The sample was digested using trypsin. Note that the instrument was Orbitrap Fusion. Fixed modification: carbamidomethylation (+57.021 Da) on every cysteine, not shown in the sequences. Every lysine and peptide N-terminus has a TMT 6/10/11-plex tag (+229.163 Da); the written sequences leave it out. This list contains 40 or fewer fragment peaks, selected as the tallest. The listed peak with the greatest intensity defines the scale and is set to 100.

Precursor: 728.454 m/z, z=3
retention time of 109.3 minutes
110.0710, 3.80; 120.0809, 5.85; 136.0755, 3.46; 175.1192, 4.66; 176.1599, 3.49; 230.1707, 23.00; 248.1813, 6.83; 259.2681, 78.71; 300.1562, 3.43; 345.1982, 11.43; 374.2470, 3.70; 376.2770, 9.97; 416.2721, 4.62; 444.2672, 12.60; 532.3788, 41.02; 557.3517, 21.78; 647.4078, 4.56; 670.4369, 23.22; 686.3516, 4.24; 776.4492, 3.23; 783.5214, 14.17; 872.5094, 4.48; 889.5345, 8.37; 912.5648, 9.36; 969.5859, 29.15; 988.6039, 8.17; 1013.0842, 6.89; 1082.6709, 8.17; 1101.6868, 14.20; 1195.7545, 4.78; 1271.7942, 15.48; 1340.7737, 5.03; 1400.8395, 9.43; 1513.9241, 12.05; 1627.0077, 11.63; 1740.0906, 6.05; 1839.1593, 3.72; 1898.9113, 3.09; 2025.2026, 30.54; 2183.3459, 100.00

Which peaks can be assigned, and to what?
175.12 is y1+ | 532.38 is y2+ | 647.41 is y3+ | 776.45 is y4+ | 889.53 is y5+ | 988.60 is y6+ | 1101.69 is y7+ | 1271.79 is y9+ | 1400.84 is y10+ | 1513.92 is y11+ | 1627.01 is y12+ | 1740.09 is y13+ | 1839.16 is y14+ | 345.20 is b1+ | 444.27 is b2+ | 557.35 is b3+ | 670.44 is b4+ | 783.52 is b5+ | 912.56 is b6+ | 969.59 is b7+ | 1082.67 is b8+ | 1195.75 is b9+ | 872.51 is y5-NH3+ | 416.27 is a2+ | 2183.35 is precursor+ | 300.16 is int. LEG | 230.17 is whole tag

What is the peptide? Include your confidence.
DVIILEGILVLEDKR (99%)